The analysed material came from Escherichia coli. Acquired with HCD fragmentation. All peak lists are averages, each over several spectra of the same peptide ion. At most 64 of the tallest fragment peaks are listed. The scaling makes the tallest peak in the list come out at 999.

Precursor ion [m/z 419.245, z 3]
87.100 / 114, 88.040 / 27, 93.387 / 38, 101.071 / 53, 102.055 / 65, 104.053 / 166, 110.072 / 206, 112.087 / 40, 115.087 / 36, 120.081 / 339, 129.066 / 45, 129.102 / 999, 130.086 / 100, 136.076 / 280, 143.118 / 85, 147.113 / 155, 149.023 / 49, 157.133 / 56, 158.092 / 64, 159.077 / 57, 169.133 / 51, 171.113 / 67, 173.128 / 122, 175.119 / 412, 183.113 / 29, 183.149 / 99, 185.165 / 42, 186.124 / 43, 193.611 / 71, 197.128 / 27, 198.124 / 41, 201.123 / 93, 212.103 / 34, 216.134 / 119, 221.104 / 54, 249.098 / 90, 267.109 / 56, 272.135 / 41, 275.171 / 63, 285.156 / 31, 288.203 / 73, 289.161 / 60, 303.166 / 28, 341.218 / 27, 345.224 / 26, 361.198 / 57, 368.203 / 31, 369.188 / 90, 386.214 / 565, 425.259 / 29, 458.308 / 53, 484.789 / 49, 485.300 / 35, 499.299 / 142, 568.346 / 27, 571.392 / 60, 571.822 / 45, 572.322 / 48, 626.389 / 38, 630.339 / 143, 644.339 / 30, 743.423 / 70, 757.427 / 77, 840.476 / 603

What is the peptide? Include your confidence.
ISSKPLMLPNR
ID confidence: 0.99

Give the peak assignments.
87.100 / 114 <n/a>, 88.040 / 27 <n/a>, 93.387 / 38 <n/a>, 101.071 / 53 <n/a>, 102.055 / 65 <n/a>, 104.053 / 166 <M immonium>, 110.072 / 206 <n/a>, 112.087 / 40 <R-NH3 immonium>, 115.087 / 36 <n/a>, 120.081 / 339 <n/a>, 129.066 / 45 <n/a>, 129.102 / 999 <n/a>, 130.086 / 100 <n/a>, 136.076 / 280 <n/a>, 143.118 / 85 <n/a>, 147.113 / 155 <n/a>, 149.023 / 49 <n/a>, 157.133 / 56 <n/a>, 158.092 / 64 <y1-NH3>, 159.077 / 57 <n/a>, 169.133 / 51 <n/a>, 171.113 / 67 <n/a>, 173.128 / 122 <a2>, 175.119 / 412 <y1>, 183.113 / 29 <b2-H2O>, 183.149 / 99 <n/a>, 185.165 / 42 <n/a>, 186.124 / 43 <n/a>, 193.611 / 71 <y3(2+)>, 197.128 / 27 <n/a>, 198.124 / 41 <internal-SK-H2O>, 201.123 / 93 <b2>, 212.103 / 34 <internal-PN>, 216.134 / 119 <internal-SK>, 221.104 / 54 <n/a>, 249.098 / 90 <n/a>, 267.109 / 56 <n/a>, 272.135 / 41 <y2-NH3>, 275.171 / 63 <n/a>, 285.156 / 31 <internal-SSK-H2O>, 288.203 / 73 <n/a>, 289.161 / 60 <y2>, 303.166 / 28 <internal-SSK>, 341.218 / 27 <n/a>, 345.224 / 26 <n/a>, 361.198 / 57 <n/a>, 368.203 / 31 <y3-H2O>, 369.188 / 90 <y3-NH3>, 386.214 / 565 <y3>, 425.259 / 29 <n/a>, 458.308 / 53 <n/a>, 484.789 / 49 <y8(2+)>, 485.300 / 35 <n/a>, 499.299 / 142 <y4>, 568.346 / 27 <n/a>, 571.392 / 60 <n/a>, 571.822 / 45 <y10(2+)>, 572.322 / 48 <y10(2+) 13C>, 626.389 / 38 <b6>, 630.339 / 143 <y5>, 644.339 / 30 <n/a>, 743.423 / 70 <y6>, 757.427 / 77 <b7>, 840.476 / 603 <y7>

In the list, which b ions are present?
b2, b6 and b7.

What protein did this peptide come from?
NAD(P) transhydrogenase subunit beta (pntB, P0AB67), residues 150 to 160.

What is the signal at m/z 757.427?
The signal at m/z 757.427 corresponds to b7, namely the first 7 residues (ISSKPLM), charge 1+.

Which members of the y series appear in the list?
y1, y2, y3, y4, y5, y6, y7, y8 and y10.